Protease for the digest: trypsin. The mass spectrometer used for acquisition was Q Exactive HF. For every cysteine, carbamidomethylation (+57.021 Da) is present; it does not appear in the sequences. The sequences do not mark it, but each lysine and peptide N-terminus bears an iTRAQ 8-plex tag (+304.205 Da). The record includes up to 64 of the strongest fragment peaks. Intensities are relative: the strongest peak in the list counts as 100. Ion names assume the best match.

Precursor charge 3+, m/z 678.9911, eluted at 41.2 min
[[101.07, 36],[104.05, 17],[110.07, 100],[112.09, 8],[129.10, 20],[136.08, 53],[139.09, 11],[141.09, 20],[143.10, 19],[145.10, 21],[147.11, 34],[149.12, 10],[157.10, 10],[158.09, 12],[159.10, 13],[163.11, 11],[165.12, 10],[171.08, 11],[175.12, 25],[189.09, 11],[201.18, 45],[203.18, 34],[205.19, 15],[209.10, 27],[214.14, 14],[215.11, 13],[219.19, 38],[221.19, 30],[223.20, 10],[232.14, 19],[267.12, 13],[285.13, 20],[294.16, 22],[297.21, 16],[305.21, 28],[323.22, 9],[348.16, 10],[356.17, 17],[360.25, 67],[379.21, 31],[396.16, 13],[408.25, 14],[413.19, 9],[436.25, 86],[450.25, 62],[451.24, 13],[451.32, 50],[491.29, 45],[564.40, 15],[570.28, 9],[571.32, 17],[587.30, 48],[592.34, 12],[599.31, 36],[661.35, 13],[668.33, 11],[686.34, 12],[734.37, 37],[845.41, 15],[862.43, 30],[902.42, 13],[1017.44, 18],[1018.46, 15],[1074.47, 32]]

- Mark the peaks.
  y1 +R 175.12
y2 +G 232.14
y3 +F 379.21
y4 +A 450.25
y5 +H 587.30
y5²⁺ 294.16
y6 +F 734.37
y7 +Q 862.43
b1 +M 436.25
b2 +Y 599.31
b3 +S 686.34
b5 +TD 902.42
b6 +D 1017.44
b7 +G 1074.47
y1-NH3 158.09
y2-NH3 215.11
y5-NH3 570.28
y7-NH3 845.41
b3-H2O 668.33
a1 408.25
a2 571.32
internal-GV-CO 129.10
internal-GV 157.10
internal-ST-H2O 171.08
internal-ST 189.09
internal-HA 209.10
internal-FH 285.13
internal-FHA 356.17
internal-QFH 413.19
Imm-Q 101.07
Imm-M 104.05
Imm-H 110.07
Imm-R-NH3 112.09
Imm-Y 136.08

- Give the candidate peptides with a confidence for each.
  1. MYSTDDGVQFHAFGR (prob. 0.99)

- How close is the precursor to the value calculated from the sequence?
  m/z calculated: 678.9930. Resulting error: -2.8 ppm.

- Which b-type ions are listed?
  b1, b2, b3, b5, b6 and b7.

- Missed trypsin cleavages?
  It has none.